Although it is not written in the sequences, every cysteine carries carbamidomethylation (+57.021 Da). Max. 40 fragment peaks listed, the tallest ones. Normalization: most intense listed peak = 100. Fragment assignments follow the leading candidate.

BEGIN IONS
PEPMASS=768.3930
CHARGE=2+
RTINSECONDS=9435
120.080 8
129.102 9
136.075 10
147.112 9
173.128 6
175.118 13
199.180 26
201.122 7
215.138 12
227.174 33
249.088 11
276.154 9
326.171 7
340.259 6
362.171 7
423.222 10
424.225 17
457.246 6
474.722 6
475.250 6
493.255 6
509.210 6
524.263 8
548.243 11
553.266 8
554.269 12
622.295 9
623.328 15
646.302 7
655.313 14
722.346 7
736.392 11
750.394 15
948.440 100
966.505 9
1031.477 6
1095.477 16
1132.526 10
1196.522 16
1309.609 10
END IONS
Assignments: int SI-28 = 173.13, y1 = 175.12, a2 = 199.18, int SI = 201.12, int LT = 215.14, b2 = 227.17, int TM(ox) = 249.09, b3 = 340.26, int LTM(ox) = 362.17, y8^2 = 474.72, y9^2 = 548.24, y11-18^2 = 646.30, y11^2 = 655.31, y6 = 722.35, p-64^2 = 736.39, y8 = 948.44, y9-64 = 1031.48, y9 = 1095.48, y10-64 = 1132.53, y10 = 1196.52, y11 = 1309.61
Interpretation: LILTM(ox)PESMSIER
Assignment confidence: near certain
Modified residues: oxidation on M5; Theoretical neutral mass: 1534.7735 Da; Bonds covered: 6 of 12; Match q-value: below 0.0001

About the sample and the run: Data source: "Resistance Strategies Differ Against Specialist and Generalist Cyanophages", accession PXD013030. Recorded for this sample: organism: Synechococcus; treatment: cyanophage infection. Peptides were generated by digestion with trypsin. Setup: Q Exactive, HCD.